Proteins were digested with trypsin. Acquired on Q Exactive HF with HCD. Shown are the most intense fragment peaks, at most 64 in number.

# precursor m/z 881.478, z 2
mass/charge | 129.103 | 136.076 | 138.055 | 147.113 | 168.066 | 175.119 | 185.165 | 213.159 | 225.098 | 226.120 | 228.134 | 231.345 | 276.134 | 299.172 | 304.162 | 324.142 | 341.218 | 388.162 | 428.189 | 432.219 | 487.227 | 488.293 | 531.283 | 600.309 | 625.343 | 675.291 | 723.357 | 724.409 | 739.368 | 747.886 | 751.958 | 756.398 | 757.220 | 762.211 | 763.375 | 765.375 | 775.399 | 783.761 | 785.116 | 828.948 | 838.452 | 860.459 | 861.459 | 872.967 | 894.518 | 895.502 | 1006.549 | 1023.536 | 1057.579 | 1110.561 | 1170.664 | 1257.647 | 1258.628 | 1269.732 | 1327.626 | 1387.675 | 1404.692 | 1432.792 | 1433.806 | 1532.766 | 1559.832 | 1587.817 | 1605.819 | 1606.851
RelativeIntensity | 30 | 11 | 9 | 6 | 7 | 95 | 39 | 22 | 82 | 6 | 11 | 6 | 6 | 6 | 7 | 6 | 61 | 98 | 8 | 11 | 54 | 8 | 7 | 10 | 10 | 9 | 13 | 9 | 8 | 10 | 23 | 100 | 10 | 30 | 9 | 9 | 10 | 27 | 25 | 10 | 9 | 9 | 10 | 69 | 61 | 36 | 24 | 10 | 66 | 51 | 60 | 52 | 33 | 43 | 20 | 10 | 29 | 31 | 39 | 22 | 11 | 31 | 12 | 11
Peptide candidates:
- IVQFFSQRPQVQER 0.99
Modified residues: none; Chemical formula: C79H124N24O22; Bonds covered: 8 of 13; Residues the ladder does not order: I1-V2, F5-R8, P9-Q10
Assignments:
y1: 175.119
y2: 304.162
y3: 432.219
y4: 531.283
y6: 756.398
y12^2+: 775.399
b2: 213.159
b3: 341.218
b4: 488.293
b8: 1006.549
b13: 1587.817
y6-NH3: 739.368
y8-NH3: 1023.536
y9-NH3: 1110.561
y10-NH3: 1257.647
y11-NH3: 1404.692
y12-NH3: 1532.766
a2: 185.165
a13: 1559.832
parent-NH3^2+: 872.967